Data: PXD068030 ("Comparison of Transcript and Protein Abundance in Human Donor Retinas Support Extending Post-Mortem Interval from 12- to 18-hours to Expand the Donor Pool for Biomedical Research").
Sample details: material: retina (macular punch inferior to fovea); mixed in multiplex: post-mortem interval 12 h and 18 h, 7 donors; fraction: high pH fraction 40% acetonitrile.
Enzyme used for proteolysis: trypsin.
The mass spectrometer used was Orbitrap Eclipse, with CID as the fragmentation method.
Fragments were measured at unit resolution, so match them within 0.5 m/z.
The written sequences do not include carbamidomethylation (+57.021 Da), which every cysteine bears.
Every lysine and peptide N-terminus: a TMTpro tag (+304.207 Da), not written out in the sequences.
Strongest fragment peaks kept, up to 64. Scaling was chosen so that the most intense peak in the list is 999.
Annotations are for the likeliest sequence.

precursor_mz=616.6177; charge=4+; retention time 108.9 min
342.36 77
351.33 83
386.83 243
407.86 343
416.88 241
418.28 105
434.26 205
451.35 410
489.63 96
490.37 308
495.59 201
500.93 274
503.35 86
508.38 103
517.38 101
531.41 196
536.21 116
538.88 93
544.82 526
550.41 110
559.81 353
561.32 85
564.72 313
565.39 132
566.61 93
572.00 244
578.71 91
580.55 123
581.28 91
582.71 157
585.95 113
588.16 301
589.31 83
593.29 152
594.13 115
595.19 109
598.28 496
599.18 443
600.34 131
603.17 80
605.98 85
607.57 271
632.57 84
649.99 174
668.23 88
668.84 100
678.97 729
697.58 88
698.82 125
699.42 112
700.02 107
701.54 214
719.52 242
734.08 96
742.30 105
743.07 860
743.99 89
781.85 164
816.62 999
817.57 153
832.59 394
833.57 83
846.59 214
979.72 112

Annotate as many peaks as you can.
| m/z | ion |
|---|---|
| 816.62 | y11²⁺ |
| 743.07 | y10²⁺ |
| 678.97 | y9²⁺ |
| 544.82 | y11³⁺ |
| 451.35 | y1 |
| 832.59 | b5 |
| 719.52 | b4 |
| 846.59 | b12²⁺ |
| 701.54 | y3 |
| 531.41 | b2 |
| 979.72 | b6 |
| 418.28 | b1 |
| 833.57 | b5+i |
| 342.36 | y3-H2O²⁺ |

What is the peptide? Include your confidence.
LLTSLFQDLQVEALHK
Confidence: 99%

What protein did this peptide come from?
E3 ubiquitin-protein ligase UBR4 (UBR4, Q5T4S7), residues 483 to 498.

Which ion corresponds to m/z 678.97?
The ion at m/z 678.97 is y9²⁺, corresponding to the last 9 residues (DLQVEALHK), charge 2+.

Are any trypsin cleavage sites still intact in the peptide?
None.

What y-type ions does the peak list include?
y1, y3, y9, y10 and y11.